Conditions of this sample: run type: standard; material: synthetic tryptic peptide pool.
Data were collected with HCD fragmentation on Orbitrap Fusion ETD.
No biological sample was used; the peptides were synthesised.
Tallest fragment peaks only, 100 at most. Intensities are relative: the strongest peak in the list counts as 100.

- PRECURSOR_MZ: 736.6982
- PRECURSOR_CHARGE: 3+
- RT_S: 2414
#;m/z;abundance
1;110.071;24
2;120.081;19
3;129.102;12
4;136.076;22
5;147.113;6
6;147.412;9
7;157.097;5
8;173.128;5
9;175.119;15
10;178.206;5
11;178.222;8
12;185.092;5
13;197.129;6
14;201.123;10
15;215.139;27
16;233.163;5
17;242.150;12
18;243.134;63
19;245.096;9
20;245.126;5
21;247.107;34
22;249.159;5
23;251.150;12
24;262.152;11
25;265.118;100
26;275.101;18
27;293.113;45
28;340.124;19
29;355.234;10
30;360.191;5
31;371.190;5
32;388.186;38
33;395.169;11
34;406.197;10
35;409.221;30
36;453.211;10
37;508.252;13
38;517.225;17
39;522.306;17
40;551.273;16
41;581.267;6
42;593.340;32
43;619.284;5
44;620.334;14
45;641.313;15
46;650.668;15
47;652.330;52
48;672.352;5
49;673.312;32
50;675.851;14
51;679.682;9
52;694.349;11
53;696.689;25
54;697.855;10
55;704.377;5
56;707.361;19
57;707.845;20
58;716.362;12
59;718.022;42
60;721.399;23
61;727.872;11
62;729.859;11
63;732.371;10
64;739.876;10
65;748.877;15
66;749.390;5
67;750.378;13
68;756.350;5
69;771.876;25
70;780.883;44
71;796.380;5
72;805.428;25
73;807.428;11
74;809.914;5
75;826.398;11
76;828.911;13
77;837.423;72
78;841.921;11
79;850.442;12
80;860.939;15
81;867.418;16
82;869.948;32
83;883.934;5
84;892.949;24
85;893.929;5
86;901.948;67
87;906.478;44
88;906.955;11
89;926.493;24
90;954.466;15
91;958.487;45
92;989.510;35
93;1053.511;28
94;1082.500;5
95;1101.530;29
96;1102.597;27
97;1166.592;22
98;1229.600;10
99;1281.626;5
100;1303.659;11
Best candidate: YLEEIEQHLM[+15.9949]GQQALFSR
Est. probability: 70%
Competing matches: YELEIEQHLM[+15.9949]GQQALFSR 30%
Neutral mass: 2207.073 Da
Assigned peaks for the leading candidate:
- y14^2, 837.42
- y15^2, 901.95
- y11^2, 652.33
- y13^2, 780.88
- y8, 906.48
- b3-H2O, 388.19
- y9-CH4SO, 989.51
- y5, 593.34
- y15-CH4SO^2, 869.95
- y3, 409.22
- y9, 1053.51
- y10-CH4SO, 1102.60
- y14-CH4SO^2, 805.43
- y13-H2O^2, 771.88
- imm(H), 110.07
- y15-H2O^2, 892.95
- y6, 721.40
- y10, 1166.59
- imm(Y), 136.08
- y12-NH3^2, 707.85
- y12-H2O^2, 707.36
- imm(F), 120.08
- b4-H2O, 517.23
- y4, 522.31
- y13-CH4SO^2, 748.88
- y1, 175.12
- y11-CH4SO^2, 620.33
- y14-NH3^2, 828.91
- internal IEQH, 508.25
- y12^2, 716.36
- internal EQH, 395.17
- y2, 262.15
- y11, 1303.66
- b3, 406.20
- a2, 249.16
- y6-NH3, 704.38
- y13-CH4SO^2+i, 749.39
- y2-NH3, 245.13
- internal IEQ, 371.19